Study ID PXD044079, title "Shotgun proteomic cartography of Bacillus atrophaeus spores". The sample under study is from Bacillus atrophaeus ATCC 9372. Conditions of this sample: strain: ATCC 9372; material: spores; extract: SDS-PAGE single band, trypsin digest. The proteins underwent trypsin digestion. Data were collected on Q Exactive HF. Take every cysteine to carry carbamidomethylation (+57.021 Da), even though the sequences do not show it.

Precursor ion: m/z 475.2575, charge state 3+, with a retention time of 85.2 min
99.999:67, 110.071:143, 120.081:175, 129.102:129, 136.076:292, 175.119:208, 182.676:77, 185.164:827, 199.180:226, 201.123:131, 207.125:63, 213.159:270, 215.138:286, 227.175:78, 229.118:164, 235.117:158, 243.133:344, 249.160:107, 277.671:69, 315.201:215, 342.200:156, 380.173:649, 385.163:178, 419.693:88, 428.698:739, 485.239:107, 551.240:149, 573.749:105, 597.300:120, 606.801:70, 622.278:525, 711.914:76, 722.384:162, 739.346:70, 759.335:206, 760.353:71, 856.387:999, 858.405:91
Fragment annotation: 110.071 (imm(H)), 175.119 (y(1)), 185.164 (a(2)), 199.180 (int. LL-CO), 201.123 (int. VE-CO), 207.125 (int. PH-CO), 213.159 (b(2)), 215.138 (int. EL-CO), 227.175 (int. LL), 229.118 (int. VE), 235.117 (int. PH), 243.133 (int. EL), 342.200 (b(3)), 380.173 (y(6)(2+)), 428.698 (y(7)(2+)), 485.239 (y(8)(2+)), 551.240 (y(4)), 597.300 (y(10)-H2O(2+)), 622.278 (y(5)), 759.335 (y(6)), 856.387 (y(7))
Candidate peptides:
  LVELLPHAMNMR: 0.99
Modifications: none | Monoisotopic mass: 1422.7476 Da | Error: +2.2 ppm | Cleavages seen: 8 of 11 | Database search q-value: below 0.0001 | Species: Bacillus atrophaeus | Residues the ladder does not order: L1-V2, M9-M11